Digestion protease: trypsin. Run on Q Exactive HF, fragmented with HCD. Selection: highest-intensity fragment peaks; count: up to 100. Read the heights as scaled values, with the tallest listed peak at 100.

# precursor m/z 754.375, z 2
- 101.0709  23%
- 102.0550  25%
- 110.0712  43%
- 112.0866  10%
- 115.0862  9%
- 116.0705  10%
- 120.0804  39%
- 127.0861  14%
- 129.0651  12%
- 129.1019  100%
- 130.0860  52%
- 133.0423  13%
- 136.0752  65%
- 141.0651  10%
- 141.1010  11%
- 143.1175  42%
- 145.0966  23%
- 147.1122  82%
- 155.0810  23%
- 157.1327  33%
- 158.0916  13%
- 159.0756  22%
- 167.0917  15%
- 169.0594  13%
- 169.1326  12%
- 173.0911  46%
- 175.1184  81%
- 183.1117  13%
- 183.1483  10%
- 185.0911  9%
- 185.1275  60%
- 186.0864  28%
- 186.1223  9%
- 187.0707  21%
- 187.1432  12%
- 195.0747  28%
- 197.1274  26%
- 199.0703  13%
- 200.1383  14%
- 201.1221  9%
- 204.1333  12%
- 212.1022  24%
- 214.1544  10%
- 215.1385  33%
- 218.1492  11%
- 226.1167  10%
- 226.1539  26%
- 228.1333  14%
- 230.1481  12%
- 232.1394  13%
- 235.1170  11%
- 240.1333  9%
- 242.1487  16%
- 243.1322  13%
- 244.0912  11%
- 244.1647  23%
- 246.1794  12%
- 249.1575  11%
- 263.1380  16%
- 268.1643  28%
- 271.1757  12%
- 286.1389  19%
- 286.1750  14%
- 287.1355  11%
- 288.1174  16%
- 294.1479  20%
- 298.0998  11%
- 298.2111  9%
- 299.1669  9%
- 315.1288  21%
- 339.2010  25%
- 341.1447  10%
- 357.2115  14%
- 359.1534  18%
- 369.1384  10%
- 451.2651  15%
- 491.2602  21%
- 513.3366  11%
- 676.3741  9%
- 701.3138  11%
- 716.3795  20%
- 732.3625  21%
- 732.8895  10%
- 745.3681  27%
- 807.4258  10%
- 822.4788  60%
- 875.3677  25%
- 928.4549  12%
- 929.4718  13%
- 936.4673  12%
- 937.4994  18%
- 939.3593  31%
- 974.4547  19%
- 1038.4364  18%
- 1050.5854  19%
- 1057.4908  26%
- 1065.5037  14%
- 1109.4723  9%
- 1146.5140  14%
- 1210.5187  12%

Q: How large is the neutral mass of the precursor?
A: Evaluating 2 × (m/z − 1.00728) gives 1506.735 Da.

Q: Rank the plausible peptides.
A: ATNREELNEYLR (secure, 99%)

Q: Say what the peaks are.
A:
ion	m/z
E immonium	102.06
R-NH3 immonium	112.09
Y immonium	136.08
a2	145.10
b2-H2O	155.08
y1-NH3	158.09
b2	173.09
y1	175.12
y2-NH3	271.18
b3	287.14
y3	451.27
b6	701.31
p-H2O^2	745.37
y6	807.43
b8	928.45
y7	936.47
b9	1057.49
y8	1065.50